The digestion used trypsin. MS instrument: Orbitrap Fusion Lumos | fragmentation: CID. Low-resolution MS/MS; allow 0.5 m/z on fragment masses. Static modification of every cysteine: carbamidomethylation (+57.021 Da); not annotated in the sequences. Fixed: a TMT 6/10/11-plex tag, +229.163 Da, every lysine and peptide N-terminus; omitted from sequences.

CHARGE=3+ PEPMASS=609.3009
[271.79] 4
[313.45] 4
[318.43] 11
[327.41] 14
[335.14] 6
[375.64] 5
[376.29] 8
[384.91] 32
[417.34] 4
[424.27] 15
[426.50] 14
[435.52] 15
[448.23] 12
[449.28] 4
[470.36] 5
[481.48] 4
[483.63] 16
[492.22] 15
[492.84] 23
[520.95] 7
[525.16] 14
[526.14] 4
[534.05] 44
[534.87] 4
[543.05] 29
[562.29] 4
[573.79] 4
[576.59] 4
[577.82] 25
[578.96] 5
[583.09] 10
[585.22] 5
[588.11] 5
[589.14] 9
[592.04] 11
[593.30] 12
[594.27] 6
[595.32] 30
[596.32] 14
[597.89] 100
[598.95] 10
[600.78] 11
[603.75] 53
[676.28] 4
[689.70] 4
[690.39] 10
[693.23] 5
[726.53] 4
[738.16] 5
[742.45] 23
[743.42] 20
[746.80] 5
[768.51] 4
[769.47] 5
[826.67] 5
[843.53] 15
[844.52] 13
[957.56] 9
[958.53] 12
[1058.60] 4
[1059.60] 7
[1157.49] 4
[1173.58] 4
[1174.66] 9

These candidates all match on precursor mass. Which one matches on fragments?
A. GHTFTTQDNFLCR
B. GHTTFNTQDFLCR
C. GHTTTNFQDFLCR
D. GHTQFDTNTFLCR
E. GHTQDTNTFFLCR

Choice E, GHTQDTNTFFLCR.

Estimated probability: 99%
Peak labels: 327.41 b4 2+, 335.14 y2, 384.91 b5 2+, 424.27 b2, 435.52 b6 2+, 448.23 y3, 449.28 y3 M+1, 470.36 y7-H2O 2+, 492.22 b7 2+, 534.05 b8-H2O 2+, 543.05 b8 2+, 595.32 y4, 596.32 y4 M+1, 742.45 y5, 768.51 b5, 843.53 y6, 957.56 y7, 1058.60 y8, 1173.58 y9